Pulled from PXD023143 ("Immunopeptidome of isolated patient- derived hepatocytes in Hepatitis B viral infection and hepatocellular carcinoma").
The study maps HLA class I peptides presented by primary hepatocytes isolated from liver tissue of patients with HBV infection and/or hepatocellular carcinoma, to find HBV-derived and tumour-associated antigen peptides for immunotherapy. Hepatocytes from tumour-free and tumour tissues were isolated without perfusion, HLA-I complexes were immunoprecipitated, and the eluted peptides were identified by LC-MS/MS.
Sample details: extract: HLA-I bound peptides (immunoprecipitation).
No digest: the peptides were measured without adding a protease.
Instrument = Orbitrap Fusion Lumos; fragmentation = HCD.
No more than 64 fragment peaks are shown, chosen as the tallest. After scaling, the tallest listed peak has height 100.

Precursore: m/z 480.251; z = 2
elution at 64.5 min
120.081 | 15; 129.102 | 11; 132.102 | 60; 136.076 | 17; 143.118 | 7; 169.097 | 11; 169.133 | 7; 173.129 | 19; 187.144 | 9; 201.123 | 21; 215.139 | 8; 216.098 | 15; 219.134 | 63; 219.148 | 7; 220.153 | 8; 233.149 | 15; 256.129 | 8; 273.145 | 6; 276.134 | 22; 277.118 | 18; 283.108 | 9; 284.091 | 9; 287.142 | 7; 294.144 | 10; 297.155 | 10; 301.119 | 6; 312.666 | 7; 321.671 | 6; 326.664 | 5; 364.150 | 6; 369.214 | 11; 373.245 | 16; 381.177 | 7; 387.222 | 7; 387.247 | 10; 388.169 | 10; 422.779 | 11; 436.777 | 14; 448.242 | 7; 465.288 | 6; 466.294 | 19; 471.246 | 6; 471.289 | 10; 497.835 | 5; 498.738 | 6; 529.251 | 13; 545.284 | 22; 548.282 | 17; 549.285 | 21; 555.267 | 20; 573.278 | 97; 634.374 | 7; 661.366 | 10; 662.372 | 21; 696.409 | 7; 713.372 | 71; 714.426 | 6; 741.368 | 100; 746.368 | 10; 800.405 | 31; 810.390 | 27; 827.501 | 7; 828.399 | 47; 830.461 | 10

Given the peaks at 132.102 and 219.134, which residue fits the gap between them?
The gap amounts to 87.032; the matching residue is serine (S) at residue mass 87.032.

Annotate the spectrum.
{"imm F": 120.081, "y1": 132.102, "int(PA)": 169.097, "y2-H2O": 201.123, "y2": 219.134, "int(GTP)": 256.129, "b5(2+)": 287.142, "b6-H2O(2+)": 326.664, "y4-H2O": 369.214, "y4": 387.222, "parent-H2O(2+)": 471.246, "a5": 545.284, "b5-H2O": 555.267, "b5": 573.278, "a7": 713.372, "b7": 741.368, "a8": 800.405, "b8-H2O": 810.390, "b8": 828.399}

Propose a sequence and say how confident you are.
{"(pyro)-QRFGTPASL": 0.98}

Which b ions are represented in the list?
b5, b7 and b8.

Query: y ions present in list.
y1, y2 and y4.

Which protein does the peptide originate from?
FYN-binding protein 1 (FYB1, O15117), residues 90 to 98.

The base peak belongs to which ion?
m/z 741.368: b7, the first 7 residues (QRFGTPA), charge 1+.